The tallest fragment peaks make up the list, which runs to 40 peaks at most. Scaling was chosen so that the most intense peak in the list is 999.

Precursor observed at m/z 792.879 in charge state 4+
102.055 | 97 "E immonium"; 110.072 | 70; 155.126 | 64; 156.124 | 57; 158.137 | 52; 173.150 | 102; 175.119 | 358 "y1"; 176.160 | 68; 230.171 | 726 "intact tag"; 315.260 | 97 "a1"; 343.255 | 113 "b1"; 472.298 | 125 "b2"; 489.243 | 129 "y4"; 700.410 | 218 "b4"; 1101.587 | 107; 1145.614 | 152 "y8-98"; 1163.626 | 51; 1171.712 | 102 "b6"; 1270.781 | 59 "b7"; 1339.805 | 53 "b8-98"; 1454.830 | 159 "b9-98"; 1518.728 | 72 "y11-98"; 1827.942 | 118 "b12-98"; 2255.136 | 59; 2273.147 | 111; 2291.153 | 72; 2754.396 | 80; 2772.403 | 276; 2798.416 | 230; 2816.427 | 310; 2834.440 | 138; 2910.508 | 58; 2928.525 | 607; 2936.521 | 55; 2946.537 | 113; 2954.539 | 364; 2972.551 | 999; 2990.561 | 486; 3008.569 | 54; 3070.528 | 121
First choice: (tmt)-IEIDNK(tmt)VS(ph)DEEDK(tmt)TS(ph)EGQER, probability 55% / (tmt)-IEIDNK(tmt)VS(ph)DEEDK(tmt)T(ph)SEGQER, probability 45%
The doubt is over which residue is modified.
Species: Homo sapiens
Neutral mass: 3167.487 Da

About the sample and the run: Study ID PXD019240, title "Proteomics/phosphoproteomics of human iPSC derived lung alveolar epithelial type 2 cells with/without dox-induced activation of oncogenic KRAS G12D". The sample was sourced from Homo sapiens. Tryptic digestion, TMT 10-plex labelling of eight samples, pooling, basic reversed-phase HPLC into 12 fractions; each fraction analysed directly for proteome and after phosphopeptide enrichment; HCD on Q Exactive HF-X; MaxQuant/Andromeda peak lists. The sample: strain: iPSC line with NKX2-1 GFP and SFTPC tdTomato reporters; material: iPSC-derived alveolar epithelial type 2 cells; genotype: doxycycline-inducible KRAS G12D in AAVS1; extract: phosphopeptide enrichment; tmt mix: doxycycline vs vehicle. Digestion protease: trypsin. The peptides were measured on Q Exactive HF-X. These are deconvoluted peaks, so an ion of higher charge, the precursor included, can appear at its 1+ m/z.